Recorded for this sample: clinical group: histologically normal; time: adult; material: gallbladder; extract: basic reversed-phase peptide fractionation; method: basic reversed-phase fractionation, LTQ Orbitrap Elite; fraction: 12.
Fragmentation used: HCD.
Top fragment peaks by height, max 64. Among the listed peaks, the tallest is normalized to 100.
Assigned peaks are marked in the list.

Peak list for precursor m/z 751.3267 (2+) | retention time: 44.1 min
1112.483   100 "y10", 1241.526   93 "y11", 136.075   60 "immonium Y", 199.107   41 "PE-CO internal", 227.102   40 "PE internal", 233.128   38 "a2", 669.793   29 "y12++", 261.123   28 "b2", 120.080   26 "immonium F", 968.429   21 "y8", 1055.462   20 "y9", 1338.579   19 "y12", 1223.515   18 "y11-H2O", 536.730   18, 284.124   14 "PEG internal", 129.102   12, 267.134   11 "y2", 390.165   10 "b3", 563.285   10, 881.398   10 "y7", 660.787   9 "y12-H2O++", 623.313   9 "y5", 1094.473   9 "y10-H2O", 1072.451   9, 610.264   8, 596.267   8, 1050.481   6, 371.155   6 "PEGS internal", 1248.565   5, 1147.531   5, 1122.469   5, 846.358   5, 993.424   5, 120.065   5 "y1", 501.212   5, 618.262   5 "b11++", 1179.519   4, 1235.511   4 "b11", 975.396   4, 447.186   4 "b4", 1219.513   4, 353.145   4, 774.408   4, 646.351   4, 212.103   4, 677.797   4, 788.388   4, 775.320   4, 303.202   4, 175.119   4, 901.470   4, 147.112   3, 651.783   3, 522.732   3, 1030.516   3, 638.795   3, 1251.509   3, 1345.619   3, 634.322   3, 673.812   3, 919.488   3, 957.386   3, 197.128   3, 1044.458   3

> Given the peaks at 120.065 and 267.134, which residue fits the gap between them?
Here the gap is 147.069, a match for phenylalanine (F) with its residue mass of 147.068.

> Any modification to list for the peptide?
None.

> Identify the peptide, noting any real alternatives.
1. YPEGSSEEREAFT	firm, 99%